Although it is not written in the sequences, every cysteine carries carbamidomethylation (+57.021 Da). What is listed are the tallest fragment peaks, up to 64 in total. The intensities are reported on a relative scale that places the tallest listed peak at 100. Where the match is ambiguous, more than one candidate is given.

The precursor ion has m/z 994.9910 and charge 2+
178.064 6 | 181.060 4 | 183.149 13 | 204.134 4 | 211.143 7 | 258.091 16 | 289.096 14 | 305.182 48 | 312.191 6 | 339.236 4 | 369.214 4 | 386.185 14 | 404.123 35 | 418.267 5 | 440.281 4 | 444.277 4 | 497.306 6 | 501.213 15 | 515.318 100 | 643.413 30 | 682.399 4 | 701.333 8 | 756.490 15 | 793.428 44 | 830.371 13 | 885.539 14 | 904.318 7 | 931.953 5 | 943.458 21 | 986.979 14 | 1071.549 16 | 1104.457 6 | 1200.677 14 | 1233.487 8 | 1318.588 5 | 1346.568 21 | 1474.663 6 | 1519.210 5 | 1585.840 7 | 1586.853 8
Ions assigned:
* 204.134 = y2 +GK
* 305.182 = y3 +T
* 418.267 = y4 +I
* 515.318 = y5 +P
* 643.413 = y6 +K
* 756.490 = y7 +I
* 885.539 = y8 +E
* 1200.677 = y11 +DTV
* 1585.840 = y14 +PCK
* 793.428 = y14^2+
* 289.096 = b2 +CQ
* 404.123 = b3 +D
* 904.318 = b7
* 1104.457 = b9 +TV
* 1233.487 = b10 +E
* 1346.568 = b11 +I
* 1474.663 = b12 +K
* 497.306 = y5-H2O
* 183.149 = int PI-CO
* 211.143 = int PI
* 258.091 = int PC
* 312.191 = int PIT
* 339.236 = int IKP
* 369.214 = int PITG
* 386.185 = int PCK
* 501.213 = int DPCK
* 1586.853 = y14 isotope
Sequence: CQDPCKDTVEIKPITGK
Estimated confidence: 99%
Modifications: only the fixed ones; Formula: C83H141N23O29S2; Error: -1.6 ppm; Matched intensity: 81%; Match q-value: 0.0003; Protein's organism: Salmo salar; Order not shown by the fragments: C1-Q2, P4-K6, T8-V9, G16-K17

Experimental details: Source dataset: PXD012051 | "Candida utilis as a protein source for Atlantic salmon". Sample: Salmo salar. Recorded for this sample: material: blood plasma. The protein sample was treated with trypsin for digestion. The instrument was Q Exactive.